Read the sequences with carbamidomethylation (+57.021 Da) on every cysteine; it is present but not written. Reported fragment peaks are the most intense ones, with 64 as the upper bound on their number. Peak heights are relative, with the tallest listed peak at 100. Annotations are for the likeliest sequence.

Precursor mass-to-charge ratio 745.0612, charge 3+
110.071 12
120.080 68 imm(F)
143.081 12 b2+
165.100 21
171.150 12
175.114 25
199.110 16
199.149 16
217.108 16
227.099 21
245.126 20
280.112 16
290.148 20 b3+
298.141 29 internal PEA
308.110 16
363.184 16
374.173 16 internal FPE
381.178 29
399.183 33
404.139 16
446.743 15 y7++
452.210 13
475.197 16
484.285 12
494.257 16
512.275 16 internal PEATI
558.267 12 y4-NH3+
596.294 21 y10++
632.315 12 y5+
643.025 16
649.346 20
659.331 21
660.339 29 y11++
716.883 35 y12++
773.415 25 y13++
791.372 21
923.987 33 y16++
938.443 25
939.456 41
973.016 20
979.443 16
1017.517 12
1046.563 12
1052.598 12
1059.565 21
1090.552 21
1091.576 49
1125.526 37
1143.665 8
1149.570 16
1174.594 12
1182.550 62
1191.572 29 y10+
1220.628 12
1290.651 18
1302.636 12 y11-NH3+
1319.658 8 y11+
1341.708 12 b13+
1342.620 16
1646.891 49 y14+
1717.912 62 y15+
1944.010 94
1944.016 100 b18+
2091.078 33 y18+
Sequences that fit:
  AAFPEATIIKPSDIFGREDR (very high, 99%)
PTMs: none
Molecular formula: C100H157N27O31
Error: +3.5 ppm
Neutral mass: 2232.162 Da
Order not fixed by the main ion series: P11-D13, I14-F15, G16-E18, D19-R20

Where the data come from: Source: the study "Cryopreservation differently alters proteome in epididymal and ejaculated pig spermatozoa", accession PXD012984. The biological source of the sample is Sus scrofa domesticus. Experimental condition: material: spermatozoa. The protein sample was treated with trypsin for digestion. Source instrument: TripleTOF 5600.